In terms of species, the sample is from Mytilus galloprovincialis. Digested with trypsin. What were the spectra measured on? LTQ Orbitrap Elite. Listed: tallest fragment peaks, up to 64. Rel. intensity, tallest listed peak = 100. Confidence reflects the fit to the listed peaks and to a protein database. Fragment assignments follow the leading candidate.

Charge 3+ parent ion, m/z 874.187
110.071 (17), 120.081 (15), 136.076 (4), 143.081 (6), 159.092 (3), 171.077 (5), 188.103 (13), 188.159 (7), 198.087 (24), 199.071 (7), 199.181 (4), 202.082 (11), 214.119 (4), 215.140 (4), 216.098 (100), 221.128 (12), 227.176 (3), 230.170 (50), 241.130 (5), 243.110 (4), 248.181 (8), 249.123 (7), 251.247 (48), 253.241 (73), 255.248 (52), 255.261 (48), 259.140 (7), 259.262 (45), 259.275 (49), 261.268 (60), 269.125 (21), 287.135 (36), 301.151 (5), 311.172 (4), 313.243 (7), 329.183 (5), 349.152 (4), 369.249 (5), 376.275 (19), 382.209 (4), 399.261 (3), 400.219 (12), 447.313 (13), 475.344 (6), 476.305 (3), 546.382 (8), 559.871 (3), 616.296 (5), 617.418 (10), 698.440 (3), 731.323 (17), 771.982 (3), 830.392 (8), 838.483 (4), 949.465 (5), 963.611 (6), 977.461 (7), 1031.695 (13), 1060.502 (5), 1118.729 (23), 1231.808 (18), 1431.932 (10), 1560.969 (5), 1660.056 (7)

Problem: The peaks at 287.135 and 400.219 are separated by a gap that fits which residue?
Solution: The match is leucine or isoleucine (L/I): gap 113.084, residue mass 113.084.

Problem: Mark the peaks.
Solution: 120.081: immonium F, 188.103: a(2), 198.087: b(2)-H2O, 199.071: b(2)-NH3, 216.098: b(2), 230.170: cleaved tag, 259.140: a(3), 269.125: b(3)-H2O, 287.135: b(3), 301.151: SNV internal, 311.172: QSL-H2O internal, 329.183: QSL internal, 349.152: FSN internal, 376.275: y(1), 382.209: b(4)-H2O, 399.261: TALL internal, 400.219: b(4), 447.313: y(2), 546.382: y(3), 559.871: y(7)²⁺, 617.418: y(4), 771.982: y(11)-NH3²⁺, 1031.695: y(6), 1118.729: y(7), 1231.808: y(8), 1431.932: y(10)

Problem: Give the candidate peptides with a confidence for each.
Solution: NTALLTFSNVQSLISGK[+229.1629]AVAK[+229.1629]
Match confidence: 0.99

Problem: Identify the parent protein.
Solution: VWFD domain-containing protein (MGAL_10B092382A, A0A8B6HNF8), residues 1368 to 1388.

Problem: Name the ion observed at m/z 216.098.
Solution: m/z 216.098 = b(2); the first 2 residues (NT), charge 1+.